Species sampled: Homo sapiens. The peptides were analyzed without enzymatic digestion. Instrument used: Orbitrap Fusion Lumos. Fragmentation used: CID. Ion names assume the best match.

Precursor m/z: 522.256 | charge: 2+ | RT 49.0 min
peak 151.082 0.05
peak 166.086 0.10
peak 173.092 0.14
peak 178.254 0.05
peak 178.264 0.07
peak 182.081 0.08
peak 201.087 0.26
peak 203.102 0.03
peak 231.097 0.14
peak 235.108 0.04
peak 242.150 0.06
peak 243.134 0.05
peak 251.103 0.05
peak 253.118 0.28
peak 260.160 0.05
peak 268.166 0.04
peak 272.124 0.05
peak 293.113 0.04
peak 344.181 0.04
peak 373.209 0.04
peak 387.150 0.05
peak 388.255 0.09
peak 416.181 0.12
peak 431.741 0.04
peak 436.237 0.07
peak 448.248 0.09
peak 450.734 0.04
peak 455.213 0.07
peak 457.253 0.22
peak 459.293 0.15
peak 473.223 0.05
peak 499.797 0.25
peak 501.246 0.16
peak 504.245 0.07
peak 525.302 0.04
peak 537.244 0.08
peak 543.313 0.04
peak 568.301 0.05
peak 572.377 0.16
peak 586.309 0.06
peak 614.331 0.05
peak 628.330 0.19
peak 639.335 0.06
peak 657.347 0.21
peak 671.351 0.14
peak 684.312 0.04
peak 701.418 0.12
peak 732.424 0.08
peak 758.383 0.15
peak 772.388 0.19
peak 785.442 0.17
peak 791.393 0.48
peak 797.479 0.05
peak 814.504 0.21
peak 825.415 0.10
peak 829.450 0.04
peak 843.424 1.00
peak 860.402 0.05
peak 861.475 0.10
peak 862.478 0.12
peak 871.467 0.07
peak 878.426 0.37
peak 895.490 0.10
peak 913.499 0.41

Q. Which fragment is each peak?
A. y7 = 843.424, b7 = 791.393, b8 = 878.426, y2 = 253.118, b2 = 201.087, b6 = 628.330, y6 = 772.388, a2 = 173.092, y3 = 416.181, y1 = 166.086, y7-H2O = 825.415, internal-YS = 251.103, b3 = 272.124, b4 = 387.150, y2-H2O = 235.108

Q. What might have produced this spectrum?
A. AEADKIYSF
Certainty: 0.99
Likely also present: TEIELAKQI [z=2] - b2 = 231.097, y2 = 260.160, b3 = 344.181, y3 = 388.255, y4 = 459.293, b4 = 473.223, y5 = 572.377, b5 = 586.309, b6 = 657.347, y6 = 701.418, b7 = 785.442, y7 = 814.504, b8 = 913.499